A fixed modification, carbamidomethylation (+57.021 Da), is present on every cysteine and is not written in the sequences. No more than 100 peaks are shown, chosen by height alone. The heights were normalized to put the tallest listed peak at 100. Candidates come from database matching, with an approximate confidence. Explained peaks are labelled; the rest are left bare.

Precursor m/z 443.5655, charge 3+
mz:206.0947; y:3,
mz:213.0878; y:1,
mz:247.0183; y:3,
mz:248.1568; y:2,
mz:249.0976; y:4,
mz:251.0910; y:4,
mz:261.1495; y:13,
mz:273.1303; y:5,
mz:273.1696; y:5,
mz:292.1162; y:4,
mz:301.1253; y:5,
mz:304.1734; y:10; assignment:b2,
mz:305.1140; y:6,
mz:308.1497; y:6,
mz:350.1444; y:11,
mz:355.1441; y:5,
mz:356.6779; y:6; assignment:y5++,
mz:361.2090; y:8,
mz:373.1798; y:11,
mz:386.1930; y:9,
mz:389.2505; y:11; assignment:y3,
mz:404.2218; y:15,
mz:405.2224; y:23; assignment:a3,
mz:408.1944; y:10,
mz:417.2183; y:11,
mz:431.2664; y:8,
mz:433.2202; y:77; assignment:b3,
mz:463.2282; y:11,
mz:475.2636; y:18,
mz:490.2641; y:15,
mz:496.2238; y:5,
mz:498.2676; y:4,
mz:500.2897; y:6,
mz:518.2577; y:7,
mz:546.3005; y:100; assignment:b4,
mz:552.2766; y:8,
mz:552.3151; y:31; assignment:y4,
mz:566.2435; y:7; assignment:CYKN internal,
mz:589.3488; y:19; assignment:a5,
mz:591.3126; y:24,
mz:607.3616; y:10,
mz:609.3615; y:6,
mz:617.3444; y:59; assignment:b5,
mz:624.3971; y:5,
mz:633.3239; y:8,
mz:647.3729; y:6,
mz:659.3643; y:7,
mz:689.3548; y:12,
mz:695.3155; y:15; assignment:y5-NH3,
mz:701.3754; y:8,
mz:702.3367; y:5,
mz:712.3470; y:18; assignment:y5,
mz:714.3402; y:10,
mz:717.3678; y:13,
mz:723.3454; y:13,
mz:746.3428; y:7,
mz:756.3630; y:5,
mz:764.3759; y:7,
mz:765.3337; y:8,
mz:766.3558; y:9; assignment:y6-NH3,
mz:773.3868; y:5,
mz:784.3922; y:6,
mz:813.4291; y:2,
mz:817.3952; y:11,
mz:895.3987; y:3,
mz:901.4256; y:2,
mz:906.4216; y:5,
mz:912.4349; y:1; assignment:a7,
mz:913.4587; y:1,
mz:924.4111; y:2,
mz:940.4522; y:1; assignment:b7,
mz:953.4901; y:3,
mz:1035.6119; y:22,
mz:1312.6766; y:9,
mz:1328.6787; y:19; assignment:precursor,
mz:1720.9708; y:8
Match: RFEIACYKNK, probability 0.99
Mods: only the fixed ones
Chemical formula: C59H93N17O16S
Calculated mass: 1327.6707 Da
Precursor mass error: +3.0 ppm
Explained intensity: 47%
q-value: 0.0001
Protein: Ribosome maturation protein SBDS (SBDS, Q9Y3A5)
Location: 26-35
Observed mass: 1327.675 Da

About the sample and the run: The sample is from Homo sapiens. Tissue ground in liquid nitrogen, lysed in Triton X-100 buffer with protease inhibitors, acetone precipitated, trypsin digested, reduced and alkylated, desalted on Strata X SPE; Khib peptide enrichment for the modification analysis; timsTOF Pro LC-MS/MS. The proteins were cleaved with trypsin. Source instrument: timsTOF Pro. Peaks come from MaxQuant's processed lists, in which most multiply charged fragments are given as 1+.